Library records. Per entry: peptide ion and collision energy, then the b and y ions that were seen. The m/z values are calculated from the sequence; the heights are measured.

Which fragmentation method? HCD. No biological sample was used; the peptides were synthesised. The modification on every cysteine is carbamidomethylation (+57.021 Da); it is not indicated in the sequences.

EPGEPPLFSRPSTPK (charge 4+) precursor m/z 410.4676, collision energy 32
460.253; 999 = y8++
284.124; 998 = b3
244.166; 879 = y2
565.322; 507 = y10++
147.113; 398 = y1
227.103; 387 = b2
510.219; 322 = b5
613.848; 308 = y11++
413.167; 265 = b4
409.568; 249 = y11+++
516.795; 225 = y9++
919.500; 217 = y8
386.719; 145 = y7++
772.431; 126 = y7

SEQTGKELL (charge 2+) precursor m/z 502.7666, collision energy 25
217.082; 999 = b2
660.393; 905 = y6
873.431; 835 = b8
132.102; 802 = y1
788.451; 754 = y7
760.347; 732 = b7
394.729; 576 = y7++
559.345; 533 = y5
345.140; 307 = b3
446.188; 210 = b4
245.186; 170 = y2
437.219; 165 = b8++
380.677; 109 = b7++
631.305; 71 = b6
459.251; 54 = y8++
374.229; 39 = y3

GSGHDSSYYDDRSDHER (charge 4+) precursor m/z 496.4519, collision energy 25
596.753; 999 = y9++
515.221; 670 = y8++
398.171; 214 = y9+++
457.707; 195 = y7++
678.284; 184 = y10++
613.582; 183 = y15+++
628.232; 174 = b7
791.295; 136 = b8
452.525; 129 = y10+++
305.474; 70 = y7+++
441.220; 52 = y3
721.800; 36 = y11++
642.593; 34 = y16+++
400.194; 34 = y6++
267.132; 31 = y6+++
396.151; 29 = b8++
541.200; 26 = b6
145.061; 24 = b2
221.114; 23 = y3++
454.168; 23 = b5
175.119; 22 = y1
594.575; 21 = y14+++
477.683; 20 = b9++
343.816; 20 = y8+++
481.536; 19 = y11+++
314.620; 18 = b7++
771.790; 16 = b14++
339.141; 12 = b4
304.162; 12 = y2
822.830; 9 = y13++
510.547; 8 = y12+++
603.563; 8 = b16+++
548.889; 7 = y13+++
765.316; 7 = y12++
1069.386; 7 = b10
535.197; 6 = b10++
271.104; 4 = b6++

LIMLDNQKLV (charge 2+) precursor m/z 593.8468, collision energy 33
227.175; 999 = b2
960.518; 679 = y8
829.478; 302 = y7
359.265; 276 = y3
716.394; 256 = y6
118.086; 177 = y1
231.170; 164 = y2
358.216; 126 = b3
1073.602; 107 = y9